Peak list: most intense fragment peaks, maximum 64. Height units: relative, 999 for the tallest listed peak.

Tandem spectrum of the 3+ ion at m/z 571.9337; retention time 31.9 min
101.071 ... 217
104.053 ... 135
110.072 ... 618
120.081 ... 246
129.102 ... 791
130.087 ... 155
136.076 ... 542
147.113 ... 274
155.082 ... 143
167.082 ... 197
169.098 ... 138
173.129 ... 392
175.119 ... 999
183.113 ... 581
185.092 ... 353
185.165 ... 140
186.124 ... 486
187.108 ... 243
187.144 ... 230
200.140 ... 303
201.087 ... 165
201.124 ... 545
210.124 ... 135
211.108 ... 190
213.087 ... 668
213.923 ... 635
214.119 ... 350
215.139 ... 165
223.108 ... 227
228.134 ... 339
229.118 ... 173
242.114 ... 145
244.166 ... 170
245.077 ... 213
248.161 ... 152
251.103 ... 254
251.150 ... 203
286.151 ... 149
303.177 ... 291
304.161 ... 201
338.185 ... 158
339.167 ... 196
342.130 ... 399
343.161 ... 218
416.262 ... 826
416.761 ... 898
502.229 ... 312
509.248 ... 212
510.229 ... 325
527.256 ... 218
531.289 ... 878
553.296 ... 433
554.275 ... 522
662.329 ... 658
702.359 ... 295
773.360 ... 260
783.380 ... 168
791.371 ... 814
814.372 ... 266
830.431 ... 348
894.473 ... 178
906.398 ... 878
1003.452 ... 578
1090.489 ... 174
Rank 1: QVQNGPSPDEMDIQR
Estimated confidence: almost certain
Other possibilities: -
PTMs: none
Calculated mass: 1712.7788 Da
Bonds covered: 11 of 14
Protein match: Ena/VASP-like protein (EVL, Q9UI08)
Position in protein: 124-138
Fragment matches: 175.119 is y1, 531.289 is y4, 906.398 is y7, 416.262 is y3, 791.371 is y6, 213.087 is internal PD, 662.329 is y5, 1003.452 is y8, 201.124 is internal DI-CO, 342.130 is internal PDE, 185.092 is internal PS, 228.134 is b2, 510.229 is b5-NH3, 502.229 is y8++, 200.140 is a2, 303.177 is y2, 773.360 is y6-H2O, 527.256 is b5, 101.071 is a1, 245.077 is internal DE, 509.248 is b5-H2O, 167.082 is internal PS-H2O, 339.167 is b3-NH3, 211.108 is b2-NH3, 1090.489 is y9, 229.118 is internal DI, 338.185 is b3-H2O, 286.151 is y2-NH3, 242.114 is internal GPS, 155.082 is internal GP, 104.053 is M immonium, 210.124 is b2-H2O

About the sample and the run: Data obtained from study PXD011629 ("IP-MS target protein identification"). The sample: material: SDS-PAGE gel band of immunoprecipitate; treatment: immunoprecipitation with monoclonal antibody; extract: antibody pull-down, in-gel digest. Proteins were cut into peptides with trypsin. The fragmentation method was HCD.